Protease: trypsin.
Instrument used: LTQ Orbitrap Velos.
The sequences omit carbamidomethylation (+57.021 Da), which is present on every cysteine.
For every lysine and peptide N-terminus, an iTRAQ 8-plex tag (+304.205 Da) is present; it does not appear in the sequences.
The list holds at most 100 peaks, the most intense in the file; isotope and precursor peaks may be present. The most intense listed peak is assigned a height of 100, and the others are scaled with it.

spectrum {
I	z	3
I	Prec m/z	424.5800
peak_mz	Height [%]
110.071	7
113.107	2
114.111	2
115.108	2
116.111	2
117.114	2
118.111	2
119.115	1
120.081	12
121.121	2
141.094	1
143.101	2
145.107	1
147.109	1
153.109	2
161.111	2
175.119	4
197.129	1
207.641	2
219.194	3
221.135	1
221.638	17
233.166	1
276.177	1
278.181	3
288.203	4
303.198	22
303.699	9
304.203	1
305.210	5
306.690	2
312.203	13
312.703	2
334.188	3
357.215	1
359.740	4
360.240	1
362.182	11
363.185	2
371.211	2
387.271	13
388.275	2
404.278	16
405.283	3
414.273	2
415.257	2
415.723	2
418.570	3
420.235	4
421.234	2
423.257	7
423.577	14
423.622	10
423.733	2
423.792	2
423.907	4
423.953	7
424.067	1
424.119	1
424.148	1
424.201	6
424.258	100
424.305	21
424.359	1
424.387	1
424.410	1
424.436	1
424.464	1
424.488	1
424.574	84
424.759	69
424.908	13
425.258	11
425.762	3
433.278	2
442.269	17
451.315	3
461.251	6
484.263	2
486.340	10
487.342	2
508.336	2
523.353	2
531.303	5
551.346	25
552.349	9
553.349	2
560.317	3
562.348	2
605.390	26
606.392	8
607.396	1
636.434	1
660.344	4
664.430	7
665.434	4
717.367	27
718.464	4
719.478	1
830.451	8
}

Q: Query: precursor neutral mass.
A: Take the m/z, subtract 1.00728, multiply what remains by 3, and you get 1270.718 Da.

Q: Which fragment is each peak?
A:
y1 +R	175.119
y4 +GLW	531.303
y5 +E	660.344
y6 +G	717.367
y7 +I	830.451
y7++	415.723
b1 +H	442.269
b1++	221.638
b2++ +I	278.181
b3++ +G	306.690
b4++ +E	371.211
a1	414.273
prec-H2O+++	418.570
prec+++	424.574
imm H	110.071
whole tag	305.210
tag reporter	113.107
tag reporter	114.111
tag reporter	115.108
tag reporter	116.111
tag reporter	117.114
tag reporter	118.111
tag reporter	119.115
tag reporter	121.121
prec+++ iso1	424.908

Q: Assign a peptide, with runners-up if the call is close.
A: HIGEGLWR - high

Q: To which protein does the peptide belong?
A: SEC7 domain-containing protein (PHATRDRAFT_54143, B7FTA4), residues 1383 to 1390.

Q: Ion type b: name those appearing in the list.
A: b1, b2, b3 and b4.

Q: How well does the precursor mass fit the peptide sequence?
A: Since the calculated m/z is 424.5769, the error works out to +7.3 ppm.

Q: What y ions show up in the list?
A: y1, y4, y5, y6 and y7.